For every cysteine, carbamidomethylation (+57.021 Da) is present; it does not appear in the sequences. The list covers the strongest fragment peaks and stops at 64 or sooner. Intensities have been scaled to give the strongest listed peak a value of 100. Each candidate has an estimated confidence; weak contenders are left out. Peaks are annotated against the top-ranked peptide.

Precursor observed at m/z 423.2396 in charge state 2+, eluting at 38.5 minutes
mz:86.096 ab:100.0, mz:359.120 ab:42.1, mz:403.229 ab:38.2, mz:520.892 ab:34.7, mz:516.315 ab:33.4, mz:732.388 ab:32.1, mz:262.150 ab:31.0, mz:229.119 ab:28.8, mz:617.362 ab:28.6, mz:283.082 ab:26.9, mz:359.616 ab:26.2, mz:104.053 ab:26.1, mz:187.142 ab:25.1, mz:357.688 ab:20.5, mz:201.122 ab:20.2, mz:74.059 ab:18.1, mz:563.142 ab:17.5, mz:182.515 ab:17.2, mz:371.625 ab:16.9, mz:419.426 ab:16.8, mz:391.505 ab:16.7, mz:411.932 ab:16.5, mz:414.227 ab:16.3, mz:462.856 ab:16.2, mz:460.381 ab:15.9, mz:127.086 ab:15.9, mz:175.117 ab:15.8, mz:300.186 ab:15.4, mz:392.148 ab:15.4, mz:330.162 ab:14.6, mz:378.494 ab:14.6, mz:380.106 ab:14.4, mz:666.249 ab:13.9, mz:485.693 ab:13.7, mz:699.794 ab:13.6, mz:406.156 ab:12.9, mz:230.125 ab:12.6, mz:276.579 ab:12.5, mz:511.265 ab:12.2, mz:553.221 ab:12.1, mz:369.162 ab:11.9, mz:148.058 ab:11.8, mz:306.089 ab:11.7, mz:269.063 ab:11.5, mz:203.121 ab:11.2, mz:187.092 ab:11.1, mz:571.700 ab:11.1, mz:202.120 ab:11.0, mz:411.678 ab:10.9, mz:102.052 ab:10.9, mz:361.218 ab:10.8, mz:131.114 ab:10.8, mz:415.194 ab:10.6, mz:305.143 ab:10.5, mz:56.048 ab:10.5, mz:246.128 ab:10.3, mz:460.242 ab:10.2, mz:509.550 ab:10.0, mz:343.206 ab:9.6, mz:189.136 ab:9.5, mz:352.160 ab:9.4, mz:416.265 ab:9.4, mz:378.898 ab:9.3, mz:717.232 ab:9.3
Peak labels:
175.117,y1
403.229,y3
516.315,y4
617.362,y5
732.388,y6
229.119,b2
330.162,b3
357.688,y6-18^2+
201.122,a2
74.059,Imm-T
86.096,Imm-L/I
Best hit: LDTIIDR (almost certain)
Formula: C36H64N10O13 | Calculated mass: 844.4654 Da | Mass error: -0.9 ppm | Intensity explained: 31% | Bonds covered: 5 of 6 | From protein: Transcriptional regulator (troR, I3R2U3) | Protein positions: 111-117 | Neutral mass: 844.465 Da | Residues the ladder does not order: I5-D6

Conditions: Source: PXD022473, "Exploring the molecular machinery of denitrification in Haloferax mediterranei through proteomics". Derived from Haloferax mediterranei ATCC 33500. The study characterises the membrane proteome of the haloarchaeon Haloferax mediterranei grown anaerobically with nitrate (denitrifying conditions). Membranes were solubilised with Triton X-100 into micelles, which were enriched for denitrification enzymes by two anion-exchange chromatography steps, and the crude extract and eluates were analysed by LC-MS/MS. The sample: strain: R-4 (ATCC 33500); material: membrane fraction (detergent micelles); genotype: wild type; treatment: anaerobic with 50 mM nitrate (denitrifying); time: 6 days anaerobic incubation; medium: 20% salt water with 0.5% yeast extract; extract: Triton X-100 solubilised membrane proteins; method: reversed-phase peptide LC, positive ESI QTOF, Auto MS/MS. Peptides were generated by digestion with trypsin. MS/MS fragmentation: CID.